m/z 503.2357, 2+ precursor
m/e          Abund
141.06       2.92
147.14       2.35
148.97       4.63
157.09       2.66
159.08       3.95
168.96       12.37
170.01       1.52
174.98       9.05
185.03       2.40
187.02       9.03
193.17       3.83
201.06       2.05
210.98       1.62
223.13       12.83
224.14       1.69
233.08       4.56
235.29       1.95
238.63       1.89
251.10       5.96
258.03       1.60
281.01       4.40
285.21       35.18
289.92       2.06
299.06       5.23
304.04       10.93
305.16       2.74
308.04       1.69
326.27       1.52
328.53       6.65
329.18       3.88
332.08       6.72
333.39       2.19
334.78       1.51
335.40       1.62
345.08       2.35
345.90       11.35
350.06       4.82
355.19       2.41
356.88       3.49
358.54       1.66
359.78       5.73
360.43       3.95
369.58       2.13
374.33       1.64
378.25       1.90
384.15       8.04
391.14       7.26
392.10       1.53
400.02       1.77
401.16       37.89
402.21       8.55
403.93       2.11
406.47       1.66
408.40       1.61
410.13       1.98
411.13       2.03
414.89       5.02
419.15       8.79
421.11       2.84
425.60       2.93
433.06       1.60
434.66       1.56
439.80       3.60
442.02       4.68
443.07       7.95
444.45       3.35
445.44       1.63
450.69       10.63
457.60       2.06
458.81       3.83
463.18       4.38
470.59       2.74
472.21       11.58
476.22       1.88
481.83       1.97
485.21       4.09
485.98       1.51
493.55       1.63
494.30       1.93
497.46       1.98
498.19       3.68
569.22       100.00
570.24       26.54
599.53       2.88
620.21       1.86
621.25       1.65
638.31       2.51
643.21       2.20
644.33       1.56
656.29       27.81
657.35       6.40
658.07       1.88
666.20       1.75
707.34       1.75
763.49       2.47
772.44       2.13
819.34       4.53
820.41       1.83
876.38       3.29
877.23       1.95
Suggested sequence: EGYSPAPER
How sure: very high
Formula: C43H64N12O16
Share of listed intensity explained: 59%
Bonds covered: 8 of 8
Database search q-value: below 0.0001
Organism: Filifactor alocis
Observed mass: 1004.457 Da
What each peak is:
  157.09 y1-H2O
  159.08 a2
  168.96 b2-H2O
  174.98 y1
  187.02 b2
  285.21 y5++
  304.04 y2
  332.08 b3-H2O
  350.06 b3
  384.15 y3-NH3
  401.16 y3
  402.21 y3 iso1
  419.15 b4-H2O
  472.21 y4
  569.22 y5
  570.24 y5 iso1
  638.31 y6-H2O
  656.29 y6
  657.35 y6 iso1
  819.34 y7
  820.41 y7 iso1
  876.38 y8
  877.23 y8 iso1

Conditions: Organism of origin: Filifactor alocis. Experimental condition: material: cells; medium: fastidious anaerobe agar; time: 3 days; extract: tryptic digest (PreOmics iST). Digestion: trypsin. Spectra were acquired by HCD fragmentation; the instrument was Orbitrap Fusion. Fragment masses are of low resolution, good to about 0.5 m/z.